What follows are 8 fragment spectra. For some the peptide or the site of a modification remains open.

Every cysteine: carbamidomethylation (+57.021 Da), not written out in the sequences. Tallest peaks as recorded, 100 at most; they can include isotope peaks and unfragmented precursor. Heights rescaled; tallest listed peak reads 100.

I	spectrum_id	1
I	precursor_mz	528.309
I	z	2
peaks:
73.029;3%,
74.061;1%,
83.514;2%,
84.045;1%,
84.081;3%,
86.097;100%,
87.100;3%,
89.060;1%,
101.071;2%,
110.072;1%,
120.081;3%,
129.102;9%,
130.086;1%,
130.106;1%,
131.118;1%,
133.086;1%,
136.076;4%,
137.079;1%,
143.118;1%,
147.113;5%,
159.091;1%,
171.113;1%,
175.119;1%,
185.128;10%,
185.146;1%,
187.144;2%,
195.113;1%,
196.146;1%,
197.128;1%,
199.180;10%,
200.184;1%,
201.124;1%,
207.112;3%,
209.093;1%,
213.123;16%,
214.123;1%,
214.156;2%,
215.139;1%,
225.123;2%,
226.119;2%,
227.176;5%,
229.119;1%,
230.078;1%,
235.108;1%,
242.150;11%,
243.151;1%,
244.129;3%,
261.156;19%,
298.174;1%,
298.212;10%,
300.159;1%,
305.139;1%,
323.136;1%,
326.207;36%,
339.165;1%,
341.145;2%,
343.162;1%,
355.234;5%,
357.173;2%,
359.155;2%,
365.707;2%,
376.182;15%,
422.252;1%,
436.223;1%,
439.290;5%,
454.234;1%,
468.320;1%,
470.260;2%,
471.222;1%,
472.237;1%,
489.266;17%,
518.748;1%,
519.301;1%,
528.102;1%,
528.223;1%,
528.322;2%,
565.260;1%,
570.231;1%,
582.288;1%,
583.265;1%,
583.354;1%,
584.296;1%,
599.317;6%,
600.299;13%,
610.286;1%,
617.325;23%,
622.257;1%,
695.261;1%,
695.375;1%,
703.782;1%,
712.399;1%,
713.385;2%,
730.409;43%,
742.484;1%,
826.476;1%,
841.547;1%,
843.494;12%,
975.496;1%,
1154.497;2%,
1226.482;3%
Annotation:
* 84.045 = E-H2O immonium
* 84.081 = K-NH3 immonium
* 86.097 = L/I immonium
* 87.100 = L/I immonium isotope
* 129.102 = y_1-H2O+
* 130.086 = y_1-NH3+
* 130.106 = y_1-H2O+ isotope
* 147.113 = y_1+
* 185.128 = a_2+
* 195.113 = b_2-H2O+
* 199.180 = internal LI-CO
* 200.184 = internal LI-CO isotope
* 213.123 = b_2+
* 227.176 = internal LI
* 244.129 = y_2-NH3+
* 261.156 = y_2+
* 298.212 = a_3+
* 300.159 = y_5-H2O++
* 326.207 = b_3+
* 365.707 = y_6++
* 422.252 = y_7++
* 439.290 = b_4+
* 470.260 = internal ILEN
* 471.222 = internal LENN
* 519.301 = precursor-H2O++
* 599.317 = y_5-H2O+
* 600.299 = y_5-NH3+
* 617.325 = y_5+
* 712.399 = y_6-H2O+
* 713.385 = y_6-NH3+
* 730.409 = y_6+
* 843.494 = y_7+
Proposed peptides:
1. [+42.0106]-VALILENNK (55%)
2. [+42.0106]-VLAILENNK (5%)
3. anything else (40%)
The peaks leave doubt about the order of one residue pair.

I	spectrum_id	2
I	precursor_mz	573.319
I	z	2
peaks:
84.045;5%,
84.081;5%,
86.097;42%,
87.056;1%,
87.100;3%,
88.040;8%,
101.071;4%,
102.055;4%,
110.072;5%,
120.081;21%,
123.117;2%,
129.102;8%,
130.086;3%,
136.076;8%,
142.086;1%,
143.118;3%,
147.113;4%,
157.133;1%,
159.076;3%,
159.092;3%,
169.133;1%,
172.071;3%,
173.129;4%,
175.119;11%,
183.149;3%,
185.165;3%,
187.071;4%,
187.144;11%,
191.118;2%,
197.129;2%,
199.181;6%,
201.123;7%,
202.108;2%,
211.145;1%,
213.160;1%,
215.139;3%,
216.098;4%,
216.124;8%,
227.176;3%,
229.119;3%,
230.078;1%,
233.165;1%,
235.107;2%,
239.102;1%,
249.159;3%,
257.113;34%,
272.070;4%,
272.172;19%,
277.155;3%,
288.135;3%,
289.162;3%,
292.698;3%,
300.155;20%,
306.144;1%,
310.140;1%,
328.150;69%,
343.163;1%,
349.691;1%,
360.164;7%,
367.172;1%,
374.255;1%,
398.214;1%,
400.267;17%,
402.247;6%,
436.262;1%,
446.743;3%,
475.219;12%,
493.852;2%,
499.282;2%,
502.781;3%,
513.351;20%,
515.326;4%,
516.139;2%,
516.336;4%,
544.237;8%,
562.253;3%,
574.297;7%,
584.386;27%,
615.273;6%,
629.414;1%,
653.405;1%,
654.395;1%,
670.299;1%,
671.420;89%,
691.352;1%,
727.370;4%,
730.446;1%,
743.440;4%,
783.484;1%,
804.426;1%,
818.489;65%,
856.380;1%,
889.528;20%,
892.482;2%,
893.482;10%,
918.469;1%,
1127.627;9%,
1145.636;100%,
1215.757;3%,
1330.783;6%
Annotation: nothing assigned
Proposed peptides: unassigned

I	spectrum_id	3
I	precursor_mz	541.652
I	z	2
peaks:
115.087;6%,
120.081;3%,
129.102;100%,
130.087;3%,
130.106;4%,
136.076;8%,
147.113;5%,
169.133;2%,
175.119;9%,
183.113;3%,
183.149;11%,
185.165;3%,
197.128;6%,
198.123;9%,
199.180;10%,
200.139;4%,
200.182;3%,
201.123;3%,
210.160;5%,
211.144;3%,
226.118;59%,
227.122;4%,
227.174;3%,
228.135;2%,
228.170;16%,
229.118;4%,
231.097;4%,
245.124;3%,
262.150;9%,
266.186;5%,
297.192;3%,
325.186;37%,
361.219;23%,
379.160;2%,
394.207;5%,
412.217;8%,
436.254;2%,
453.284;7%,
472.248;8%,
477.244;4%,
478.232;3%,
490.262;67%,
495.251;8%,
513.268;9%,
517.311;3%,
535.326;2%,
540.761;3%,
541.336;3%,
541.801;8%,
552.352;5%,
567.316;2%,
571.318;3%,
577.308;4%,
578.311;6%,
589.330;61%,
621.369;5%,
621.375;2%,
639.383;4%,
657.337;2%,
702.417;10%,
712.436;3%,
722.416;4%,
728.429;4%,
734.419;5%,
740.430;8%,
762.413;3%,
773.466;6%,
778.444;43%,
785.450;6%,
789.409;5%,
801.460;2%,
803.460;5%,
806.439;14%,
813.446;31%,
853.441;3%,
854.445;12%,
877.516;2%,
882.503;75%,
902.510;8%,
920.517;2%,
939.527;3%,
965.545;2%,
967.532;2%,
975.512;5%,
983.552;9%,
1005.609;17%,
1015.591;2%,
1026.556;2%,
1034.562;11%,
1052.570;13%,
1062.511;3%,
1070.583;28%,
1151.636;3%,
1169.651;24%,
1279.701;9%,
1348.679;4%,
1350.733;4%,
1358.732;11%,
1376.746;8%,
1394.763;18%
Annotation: nothing assigned
Proposed peptides: no confident match

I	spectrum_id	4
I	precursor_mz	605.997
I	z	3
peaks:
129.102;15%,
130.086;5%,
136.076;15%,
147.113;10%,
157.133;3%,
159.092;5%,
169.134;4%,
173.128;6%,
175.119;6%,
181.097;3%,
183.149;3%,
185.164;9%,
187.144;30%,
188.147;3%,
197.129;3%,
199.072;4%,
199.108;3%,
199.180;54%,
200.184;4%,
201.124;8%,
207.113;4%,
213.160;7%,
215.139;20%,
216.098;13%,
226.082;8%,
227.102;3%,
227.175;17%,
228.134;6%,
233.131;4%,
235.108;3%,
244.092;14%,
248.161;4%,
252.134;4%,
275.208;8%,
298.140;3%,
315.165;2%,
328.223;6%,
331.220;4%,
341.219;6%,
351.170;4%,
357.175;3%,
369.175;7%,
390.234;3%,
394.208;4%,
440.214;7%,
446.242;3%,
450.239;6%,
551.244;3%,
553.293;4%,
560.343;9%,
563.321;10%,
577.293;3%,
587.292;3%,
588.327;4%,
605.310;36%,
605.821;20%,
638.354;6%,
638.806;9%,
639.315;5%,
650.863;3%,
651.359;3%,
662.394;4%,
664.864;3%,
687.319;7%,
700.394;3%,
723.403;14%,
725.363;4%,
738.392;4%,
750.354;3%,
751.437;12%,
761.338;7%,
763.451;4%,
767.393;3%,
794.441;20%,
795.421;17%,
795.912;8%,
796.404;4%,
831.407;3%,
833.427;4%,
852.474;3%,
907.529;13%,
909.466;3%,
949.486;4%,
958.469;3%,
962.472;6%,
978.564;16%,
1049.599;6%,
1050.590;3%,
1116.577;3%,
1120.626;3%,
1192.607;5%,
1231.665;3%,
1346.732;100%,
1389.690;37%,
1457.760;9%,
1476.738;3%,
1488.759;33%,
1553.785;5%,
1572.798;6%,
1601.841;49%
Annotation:
* 175.119 = y_1+
* 187.144 = a_2+
* 188.147 = a_2+ isotope
* 197.129 = b_2-H2O+
* 215.139 = b_2+
* 328.223 = b_3+
* 331.220 = y_2+
* 446.242 = y_3+
* 450.239 = y_8-H2O++
* 638.806 = y_11++
* 1116.577 = y_10+
* 1389.690 = y_12+
* 1488.759 = y_13+
* 1601.841 = y_14+
Proposed peptides:
1. TLLVLCAQAVSVDDRR (65%)
2. anything else (35%)

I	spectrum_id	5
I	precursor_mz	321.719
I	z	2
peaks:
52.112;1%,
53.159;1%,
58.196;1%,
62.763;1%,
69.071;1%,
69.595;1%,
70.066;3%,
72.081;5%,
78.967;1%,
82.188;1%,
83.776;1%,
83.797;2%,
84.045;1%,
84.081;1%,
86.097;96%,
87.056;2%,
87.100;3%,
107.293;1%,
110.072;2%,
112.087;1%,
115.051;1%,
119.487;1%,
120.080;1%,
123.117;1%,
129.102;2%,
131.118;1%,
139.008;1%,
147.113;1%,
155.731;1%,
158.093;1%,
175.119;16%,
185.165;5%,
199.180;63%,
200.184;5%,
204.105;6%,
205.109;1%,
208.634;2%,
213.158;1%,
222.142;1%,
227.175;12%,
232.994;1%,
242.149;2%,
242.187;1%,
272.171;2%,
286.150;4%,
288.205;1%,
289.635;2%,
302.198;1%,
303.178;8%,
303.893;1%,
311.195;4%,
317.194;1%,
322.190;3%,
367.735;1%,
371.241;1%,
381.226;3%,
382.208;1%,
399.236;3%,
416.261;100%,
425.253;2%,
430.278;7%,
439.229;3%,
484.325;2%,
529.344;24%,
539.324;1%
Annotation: nothing assigned
Proposed peptides: no reliable match

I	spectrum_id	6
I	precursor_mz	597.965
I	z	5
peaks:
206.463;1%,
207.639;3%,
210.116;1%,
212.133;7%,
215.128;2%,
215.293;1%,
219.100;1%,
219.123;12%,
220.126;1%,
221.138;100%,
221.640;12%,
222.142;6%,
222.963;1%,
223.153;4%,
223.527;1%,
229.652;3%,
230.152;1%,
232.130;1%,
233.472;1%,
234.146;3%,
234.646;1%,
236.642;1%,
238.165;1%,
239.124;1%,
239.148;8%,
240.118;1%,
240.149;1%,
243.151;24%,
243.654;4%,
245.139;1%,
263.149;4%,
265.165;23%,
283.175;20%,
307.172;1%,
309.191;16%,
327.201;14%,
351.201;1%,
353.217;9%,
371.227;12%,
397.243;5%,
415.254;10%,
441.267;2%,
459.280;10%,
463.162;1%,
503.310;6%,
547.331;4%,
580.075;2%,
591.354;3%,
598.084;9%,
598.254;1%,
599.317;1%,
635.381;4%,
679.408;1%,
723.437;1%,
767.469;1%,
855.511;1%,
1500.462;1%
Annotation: nothing assigned
Proposed peptides: unassigned

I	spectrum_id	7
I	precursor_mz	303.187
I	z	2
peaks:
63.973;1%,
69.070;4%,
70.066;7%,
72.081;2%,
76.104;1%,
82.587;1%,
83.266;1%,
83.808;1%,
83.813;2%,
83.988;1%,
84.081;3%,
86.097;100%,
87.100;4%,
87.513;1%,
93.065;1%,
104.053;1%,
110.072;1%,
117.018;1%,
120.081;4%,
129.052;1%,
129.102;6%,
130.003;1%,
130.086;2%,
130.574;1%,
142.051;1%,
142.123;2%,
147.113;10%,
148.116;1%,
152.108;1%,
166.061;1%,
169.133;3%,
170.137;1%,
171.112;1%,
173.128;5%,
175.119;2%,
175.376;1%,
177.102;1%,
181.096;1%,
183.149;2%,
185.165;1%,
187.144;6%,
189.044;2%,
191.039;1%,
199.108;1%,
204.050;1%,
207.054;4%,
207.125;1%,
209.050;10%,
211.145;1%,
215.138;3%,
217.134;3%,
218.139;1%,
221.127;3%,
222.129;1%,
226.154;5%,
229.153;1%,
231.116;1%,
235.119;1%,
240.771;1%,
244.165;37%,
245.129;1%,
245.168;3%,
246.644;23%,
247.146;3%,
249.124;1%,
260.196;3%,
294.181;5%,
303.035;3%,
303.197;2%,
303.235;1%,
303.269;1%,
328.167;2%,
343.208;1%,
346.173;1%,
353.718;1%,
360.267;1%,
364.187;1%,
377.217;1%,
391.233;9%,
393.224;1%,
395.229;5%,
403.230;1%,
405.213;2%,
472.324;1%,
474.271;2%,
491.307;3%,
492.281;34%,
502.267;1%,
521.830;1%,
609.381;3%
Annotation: nothing assigned
Proposed peptides: unassigned

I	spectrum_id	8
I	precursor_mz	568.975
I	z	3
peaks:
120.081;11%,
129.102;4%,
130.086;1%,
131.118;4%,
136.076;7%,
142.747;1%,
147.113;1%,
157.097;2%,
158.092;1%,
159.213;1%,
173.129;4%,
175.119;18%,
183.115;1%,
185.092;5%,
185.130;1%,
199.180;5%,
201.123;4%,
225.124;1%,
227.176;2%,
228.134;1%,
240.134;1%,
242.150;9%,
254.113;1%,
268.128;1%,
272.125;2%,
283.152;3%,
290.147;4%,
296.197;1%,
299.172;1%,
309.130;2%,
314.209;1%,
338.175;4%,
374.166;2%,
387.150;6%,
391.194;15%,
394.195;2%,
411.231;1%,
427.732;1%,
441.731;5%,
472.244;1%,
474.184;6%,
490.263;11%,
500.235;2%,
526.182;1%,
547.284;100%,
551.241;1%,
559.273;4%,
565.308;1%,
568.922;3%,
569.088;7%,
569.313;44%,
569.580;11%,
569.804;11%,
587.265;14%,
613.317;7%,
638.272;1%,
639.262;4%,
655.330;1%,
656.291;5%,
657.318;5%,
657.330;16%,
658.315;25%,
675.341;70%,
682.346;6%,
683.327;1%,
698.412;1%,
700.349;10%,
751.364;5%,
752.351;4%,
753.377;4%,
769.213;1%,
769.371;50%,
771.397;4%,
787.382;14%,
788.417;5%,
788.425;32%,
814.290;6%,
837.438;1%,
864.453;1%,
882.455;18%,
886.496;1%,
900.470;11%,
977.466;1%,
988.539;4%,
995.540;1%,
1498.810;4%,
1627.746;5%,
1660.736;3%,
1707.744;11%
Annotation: nothing assigned
Proposed peptides: no reliable match

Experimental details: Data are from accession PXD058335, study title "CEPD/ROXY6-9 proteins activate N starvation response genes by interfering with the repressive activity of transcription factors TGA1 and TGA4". Species sampled: Arabidopsis thaliana. The proteins were cleaved with trypsin. MS/MS acquired on Q Exactive HF. These are deconvoluted peaks, so an ion of higher charge, the precursor included, can appear at its 1+ m/z.